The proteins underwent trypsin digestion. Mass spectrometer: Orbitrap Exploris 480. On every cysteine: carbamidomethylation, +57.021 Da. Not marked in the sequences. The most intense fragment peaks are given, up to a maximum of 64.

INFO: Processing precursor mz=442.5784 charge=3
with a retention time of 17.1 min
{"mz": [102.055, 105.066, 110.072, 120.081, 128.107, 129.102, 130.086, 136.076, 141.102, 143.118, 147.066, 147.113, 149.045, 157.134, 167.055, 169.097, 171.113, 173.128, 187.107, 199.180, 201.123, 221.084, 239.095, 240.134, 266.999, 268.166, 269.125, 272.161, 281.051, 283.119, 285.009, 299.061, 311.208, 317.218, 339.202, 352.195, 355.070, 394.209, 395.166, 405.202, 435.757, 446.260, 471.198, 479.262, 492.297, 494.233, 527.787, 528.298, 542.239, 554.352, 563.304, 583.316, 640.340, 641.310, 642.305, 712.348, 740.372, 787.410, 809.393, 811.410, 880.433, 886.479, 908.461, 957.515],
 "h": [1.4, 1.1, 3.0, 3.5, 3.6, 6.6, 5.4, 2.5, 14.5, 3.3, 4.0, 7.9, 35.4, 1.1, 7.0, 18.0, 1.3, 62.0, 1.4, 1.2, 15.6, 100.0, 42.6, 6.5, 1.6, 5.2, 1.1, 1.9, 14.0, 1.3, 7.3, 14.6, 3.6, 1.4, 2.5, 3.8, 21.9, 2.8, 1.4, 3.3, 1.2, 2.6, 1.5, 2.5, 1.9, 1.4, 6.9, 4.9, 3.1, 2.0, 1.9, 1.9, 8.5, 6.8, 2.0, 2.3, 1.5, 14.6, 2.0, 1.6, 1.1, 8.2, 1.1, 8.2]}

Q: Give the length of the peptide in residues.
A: Its length is 13 residues.

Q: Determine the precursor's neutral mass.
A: That works out to 1324.713 Da: (m/z − 1.00728) × 3.

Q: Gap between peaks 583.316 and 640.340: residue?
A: The gap comes to 57.024. The residue that fits is glycine (G), residue mass 57.021.

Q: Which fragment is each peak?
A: 102.055 (E immonium); 110.072 (H immonium); 120.081 (F immonium); 129.102 (y1-H2O); 130.086 (y1-NH3); 147.113 (y1); 173.128 (a2); 201.123 (b2); 240.134 (int. APA); 268.166 (int. PAV); 272.161 (b3); 317.218 (y3); 339.202 (int. APAV); 352.195 (y10³⁺); 394.209 (y7²⁺); 395.166 (int. GHEA); 446.260 (y4); 471.198 (int. FGHE); 479.262 (y9²⁺); 527.787 (y10²⁺); 563.304 (y11²⁺); 583.316 (y5); 640.340 (y6); 787.410 (y7); 886.479 (y8); 957.515 (y9)

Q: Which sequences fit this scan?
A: SIAPAVFGHEAVK [very strong]